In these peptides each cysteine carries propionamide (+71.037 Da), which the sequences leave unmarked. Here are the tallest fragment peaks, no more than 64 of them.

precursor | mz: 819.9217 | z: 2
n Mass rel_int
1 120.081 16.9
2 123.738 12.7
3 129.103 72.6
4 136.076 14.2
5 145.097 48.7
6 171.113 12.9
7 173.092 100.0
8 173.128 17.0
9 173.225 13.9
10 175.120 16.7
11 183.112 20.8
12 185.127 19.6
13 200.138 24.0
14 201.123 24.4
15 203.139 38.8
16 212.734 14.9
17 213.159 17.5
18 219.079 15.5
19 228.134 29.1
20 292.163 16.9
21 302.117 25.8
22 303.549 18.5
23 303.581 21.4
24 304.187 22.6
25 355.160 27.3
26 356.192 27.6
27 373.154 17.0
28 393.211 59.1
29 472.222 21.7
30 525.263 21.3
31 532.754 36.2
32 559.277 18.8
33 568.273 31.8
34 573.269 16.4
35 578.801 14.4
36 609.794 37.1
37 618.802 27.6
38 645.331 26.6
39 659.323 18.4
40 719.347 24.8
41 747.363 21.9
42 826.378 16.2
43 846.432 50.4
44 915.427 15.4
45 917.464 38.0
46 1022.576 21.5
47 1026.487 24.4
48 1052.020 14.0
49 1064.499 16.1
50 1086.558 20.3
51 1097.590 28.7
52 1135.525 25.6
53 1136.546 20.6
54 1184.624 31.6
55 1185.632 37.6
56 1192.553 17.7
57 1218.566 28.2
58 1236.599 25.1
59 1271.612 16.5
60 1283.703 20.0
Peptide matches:
- KYTPEQVAM[Oxidation]ATVTAL | near certain
Modifications: oxidation on M9
Calculated mass: 1637.8335 Da
Precursor mass error: -2.8 ppm
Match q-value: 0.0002
Protein match: Fructose-bisphosphate aldolase B (ALDOB, Q3T0S5)
Taxon: Bos taurus
Termini: one end was not made by the enzyme
Residues the ladder does not order: K1-Y2, P4-Q6, A14-L15
Peak labels: 203.139 y2 | 304.187 y3 | 292.163 b2 | 393.211 b3 | 747.363 b6 | 846.432 b7 | 917.464 b8 | 1064.499 b9 | 532.754 b9^2 | 1135.525 b10 | 568.273 b10^2 | 1236.599 b11 | 618.802 b11^2 | 185.127 y2-18 | 559.277 b10-18^2 | 1218.566 b11-18 | 609.794 b11-18^2 | 659.323 b12-18^2 | 355.160 internal PEQ | 525.263 internal PEQVA | 136.076 imm Y

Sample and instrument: This one is from Bos taurus. The proteins had been digested by trypsin. Instrument for these spectra: Q Exactive HF.